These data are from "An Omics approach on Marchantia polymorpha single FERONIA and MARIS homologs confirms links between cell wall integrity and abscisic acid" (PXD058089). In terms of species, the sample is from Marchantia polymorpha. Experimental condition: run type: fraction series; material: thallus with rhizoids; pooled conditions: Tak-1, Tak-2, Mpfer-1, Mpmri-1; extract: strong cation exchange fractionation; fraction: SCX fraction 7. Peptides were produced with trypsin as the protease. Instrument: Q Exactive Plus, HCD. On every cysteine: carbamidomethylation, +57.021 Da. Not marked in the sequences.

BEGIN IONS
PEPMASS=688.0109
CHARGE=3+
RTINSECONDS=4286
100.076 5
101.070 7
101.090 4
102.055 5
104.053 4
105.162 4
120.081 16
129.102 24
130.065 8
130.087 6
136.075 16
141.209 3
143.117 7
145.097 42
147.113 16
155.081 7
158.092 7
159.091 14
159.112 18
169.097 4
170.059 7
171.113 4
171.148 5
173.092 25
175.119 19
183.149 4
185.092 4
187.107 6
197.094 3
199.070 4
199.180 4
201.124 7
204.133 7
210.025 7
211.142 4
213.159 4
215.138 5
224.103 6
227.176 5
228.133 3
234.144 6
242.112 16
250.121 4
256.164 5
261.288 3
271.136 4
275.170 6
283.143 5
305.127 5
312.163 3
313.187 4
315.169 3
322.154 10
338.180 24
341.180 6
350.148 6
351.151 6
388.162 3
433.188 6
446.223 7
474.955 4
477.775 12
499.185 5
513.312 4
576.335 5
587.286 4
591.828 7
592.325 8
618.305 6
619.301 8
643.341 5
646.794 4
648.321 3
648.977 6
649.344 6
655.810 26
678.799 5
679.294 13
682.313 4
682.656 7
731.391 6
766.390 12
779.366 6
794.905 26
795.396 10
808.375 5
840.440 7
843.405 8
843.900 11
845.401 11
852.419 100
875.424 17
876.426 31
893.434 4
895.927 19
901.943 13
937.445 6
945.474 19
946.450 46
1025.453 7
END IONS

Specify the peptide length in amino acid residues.
20 amino acid residues.

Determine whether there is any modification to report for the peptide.
Yes, this peptide has deamidation on N5.

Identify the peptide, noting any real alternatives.
ATSVN[Deamidated]GSFDLDRPSTPLAGR
Est. probability: 0.98
Could also be: n/a

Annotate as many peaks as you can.
120.081  imm. F
145.097  a2
155.081  b2-18
158.092  y1-17
173.092  b2
175.119  y1
242.112  b3-18
341.180  b4-18
477.775  y9^2+
513.312  y5
591.828  y11^2+
592.325  y11^2+ 13C
649.344  y12^2+
766.390  y14^2+
794.905  y15^2+
843.405  y16-18^2+
843.900  y16-17^2+
852.419  y16^2+
893.434  y17-17^2+
901.943  y17^2+
945.474  y18^2+